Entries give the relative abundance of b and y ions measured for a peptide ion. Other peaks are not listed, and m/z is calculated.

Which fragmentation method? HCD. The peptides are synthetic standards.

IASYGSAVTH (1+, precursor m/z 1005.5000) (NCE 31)
* pic 156.077 / 57 <y1>
* pic 257.124 / 100 <y2>
* pic 272.160 / 11 <b3>
* pic 356.193 / 30 <y3>
* pic 427.230 / 25 <y4>
* pic 492.245 / 12 <b5>
* pic 514.262 / 21 <y5>
* pic 571.283 / 30 <y6>
* pic 650.314 / 23 <b7>
* pic 734.347 / 11 <y7>
* pic 821.379 / 22 <y8>

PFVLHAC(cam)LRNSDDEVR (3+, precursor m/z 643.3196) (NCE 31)
* pic 175.119 / 11 <y1>
* pic 245.128 / 61 <b2>
* pic 274.187 / 28 <y2>
* pic 344.197 / 41 <b3>
* pic 403.230 / 13 <y3>
* pic 457.281 / 6 <b4>
* pic 495.734 / 1 <y8^2>
* pic 518.257 / 12 <y4>
* pic 552.276 / 3 <y9^2>
* pic 594.340 / 6 <b5>
* pic 632.291 / 12 <y10^2>
* pic 633.284 / 1 <y5>
* pic 665.377 / 2 <b6>
* pic 667.810 / 46 <y11^2>
* pic 705.851 / 5 <b12^2>
* pic 736.339 / 100 <y12^2>
* pic 763.364 / 7 <b13^2>
* pic 792.881 / 84 <y13^2>
* pic 827.886 / 15 <b14^2>
* pic 842.415 / 71 <y14^2>
* pic 915.949 / 43 <y15^2>

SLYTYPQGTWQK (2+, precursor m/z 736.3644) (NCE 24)
* pic 147.113 / 4 <y1>
* pic 201.123 / 9 <b2>
* pic 275.171 / 2 <y2>
* pic 364.187 / 14 <b3>
* pic 461.251 / 3 <y3>
* pic 465.234 / 14 <b4>
* pic 504.251 / 6 <y8^2>
* pic 619.320 / 6 <y5>
* pic 628.298 / 5 <b5>
* pic 636.306 / 17 <y10^2>
* pic 747.378 / 3 <y6>
* pic 844.431 / 100 <y7>
* pic 1007.495 / 25 <y8>
* pic 1108.542 / 30 <y9>
* pic 1271.605 / 15 <y10>

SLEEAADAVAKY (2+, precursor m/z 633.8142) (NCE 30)
* pic 182.081 / 12 <y1>
* pic 201.123 / 100 <b2>
* pic 310.176 / 39 <y2>
* pic 330.166 / 26 <b3>
* pic 381.213 / 39 <y3>
* pic 404.714 / 2 <y8^2>
* pic 459.209 / 14 <b4>
* pic 480.282 / 17 <y4>
* pic 530.246 / 8 <b5>
* pic 533.756 / 3 <y10^2>
* pic 551.319 / 22 <y5>
* pic 601.283 / 5 <b6>
* pic 666.346 / 28 <y6>
* pic 716.310 / 4 <b7>
* pic 737.383 / 43 <y7>
* pic 787.347 / 6 <b8>
* pic 808.420 / 57 <y8>
* pic 886.415 / 6 <b9>
* pic 937.463 / 51 <y9>
* pic 957.452 / 6 <b10>
* pic 1066.505 / 76 <y10>

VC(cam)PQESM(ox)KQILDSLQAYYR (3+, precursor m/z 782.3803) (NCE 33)
* pic 175.119 / 26 <y1>
* pic 260.106 / 100 <b2>
* pic 338.182 / 19 <y2>
* pic 501.246 / 26 <y3>
* pic 552.744 / 12 <b9^2>
* pic 572.283 / 50 <y4>
* pic 700.341 / 74 <y5>
* pic 813.425 / 24 <y6>
* pic 866.440 / 7 <y14^2>
* pic 900.457 / 86 <y7>
* pic 930.962 / 12 <y15^2>
* pic 1015.484 / 86 <y8>
* pic 1043.517 / 86 <y17^2>
* pic 1104.481 / 7 <b9>
* pic 1128.568 / 81 <y9>
* pic 1217.565 / 7 <b10>
* pic 1241.652 / 36 <y10>
* pic 1369.711 / 17 <y11>

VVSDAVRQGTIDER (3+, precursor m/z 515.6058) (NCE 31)
* pic 175.119 / 4 <y1>
* pic 199.144 / 10 <b2>
* pic 304.162 / 25 <y2>
* pic 537.289 / 2 <y9^2>
* pic 572.807 / 14 <y10^2>
* pic 630.321 / 5 <y11^2>
* pic 673.837 / 100 <y12^2>
* pic 723.371 / 17 <y13^2>
* pic 818.400 / 1 <y7>

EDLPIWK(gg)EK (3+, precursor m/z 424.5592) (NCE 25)
* pic 147.113 / 13 <y1>
* pic 245.077 / 9 <b2>
* pic 259.650 / 2 <y3^2>
* pic 276.155 / 15 <y2>
* pic 352.690 / 18 <y4^2>
* pic 358.161 / 11 <b3>
* pic 409.232 / 4 <y5^2>
* pic 455.214 / 16 <b4>
* pic 457.758 / 100 <y6^2>
* pic 514.300 / 8 <y7^2>
* pic 518.293 / 53 <y3>
* pic 568.298 / 7 <b5>
* pic 571.814 / 3 <y8^2>
* pic 704.373 / 91 <y4>
* pic 817.457 / 9 <y5>
* pic 914.509 / 2 <y6>

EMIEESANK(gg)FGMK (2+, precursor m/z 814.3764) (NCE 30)
* pic 147.113 / 18 <y1>
* pic 261.090 / 100 <b2>
* pic 278.153 / 8 <y2>
* pic 335.175 / 34 <y3>
* pic 374.174 / 23 <b3>
* pic 482.243 / 35 <y4>
* pic 503.217 / 12 <b4>
* pic 563.271 / 4 <y9^2>
* pic 627.793 / 13 <y10^2>
* pic 684.335 / 18 <y11^2>
* pic 724.381 / 19 <y5>
* pic 838.424 / 36 <y6>
* pic 909.461 / 42 <y7>
* pic 996.493 / 96 <y8>
* pic 1125.536 / 86 <y9>
* pic 1254.578 / 85 <y10>
* pic 1293.578 / 5 <b10>
* pic 1367.662 / 26 <y11>

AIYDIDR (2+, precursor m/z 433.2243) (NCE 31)
* pic 175.119 / 24 <y1>
* pic 185.128 / 18 <b2>
* pic 290.146 / 4 <y2>
* pic 341.164 / 1 <y5^2>
* pic 403.230 / 39 <y3>
* pic 518.257 / 32 <y4>
* pic 681.320 / 100 <y5>
* pic 794.404 / 3 <y6>

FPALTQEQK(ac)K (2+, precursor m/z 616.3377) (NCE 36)
* pic 147.113 / 13 <y1>
* pic 245.128 / 59 <b2>
* pic 316.166 / 42 <b3>
* pic 317.218 / 52 <y2>
* pic 429.250 / 10 <b4>
* pic 445.277 / 22 <y3>
* pic 530.297 / 1 <b5>
* pic 542.803 / 43 <y9^2>
* pic 574.320 / 28 <y4>
* pic 658.356 / 2 <b6>
* pic 702.378 / 24 <y5>
* pic 787.398 / 4 <b7>
* pic 803.426 / 100 <y6>
* pic 915.457 / 2 <b8>
* pic 916.510 / 69 <y7>
* pic 987.547 / 88 <y8>
* pic 1084.600 / 20 <y9>

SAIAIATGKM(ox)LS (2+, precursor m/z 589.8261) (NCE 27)
* pic 159.076 / 17 <b2>
* pic 219.134 / 12 <y2>
* pic 272.160 / 67 <b3>
* pic 343.198 / 100 <b4>
* pic 366.169 / 8 <y3>
* pic 407.245 / 8 <b9^2>
* pic 456.282 / 29 <b5>
* pic 480.763 / 29 <b10^2>
* pic 510.792 / 4 <y10^2>
* pic 527.319 / 12 <b6>
* pic 551.286 / 33 <y5>
* pic 628.366 / 8 <b7>
* pic 652.333 / 42 <y6>
* pic 723.371 / 83 <y7>
* pic 813.483 / 17 <b9>
* pic 836.455 / 38 <y8>
* pic 907.492 / 33 <y9>
* pic 960.518 / 33 <b10>

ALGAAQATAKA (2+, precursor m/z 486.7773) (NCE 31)
* pic 185.128 / 29 <b2>
* pic 218.150 / 13 <y2>
* pic 242.150 / 25 <b3>
* pic 289.187 / 7 <y3>
* pic 313.187 / 7 <b4>
* pic 390.235 / 10 <y4>
* pic 461.272 / 15 <y5>
* pic 589.330 / 9 <y6>
* pic 660.367 / 22 <y7>
* pic 731.405 / 13 <y8>
* pic 788.426 / 100 <y9>